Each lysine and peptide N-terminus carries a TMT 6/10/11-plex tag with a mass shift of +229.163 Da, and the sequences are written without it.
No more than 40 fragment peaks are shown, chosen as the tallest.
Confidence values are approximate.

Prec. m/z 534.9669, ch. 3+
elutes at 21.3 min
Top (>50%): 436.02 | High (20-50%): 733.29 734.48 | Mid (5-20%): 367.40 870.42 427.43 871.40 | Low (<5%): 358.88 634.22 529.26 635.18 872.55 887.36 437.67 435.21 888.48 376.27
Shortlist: {"EQFVPGPNEK": 0.99}
Formula: C67[13C]8H117N15[15N]2O21 | Protein match: Protein O-GlcNAcase (OGA, O60502) | Protein positions: 536-545 | Precursor neutral mass: 1601.879 Da | Stretches of unproven order: E1-F3, P5-G6, P7-K10
Identified fragments: 358.88 y4²⁺, 870.42 y6, 436.02 y6²⁺, 634.22 b3, 733.29 b4, 367.40 b4²⁺, 887.36 b6, 529.26 prec-H2O³⁺, 635.18 b3 isotope

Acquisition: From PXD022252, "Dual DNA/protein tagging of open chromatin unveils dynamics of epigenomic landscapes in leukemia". The sample derives from Homo sapiens. Conditions of this sample: material: nuclear lysate; extract: streptavidin enrichment of biotin-tagged chromatin proteins. Protease: trypsin. How were the spectra acquired? On LTQ Orbitrap, using CID. Fragment tolerance: 0.5 m/z.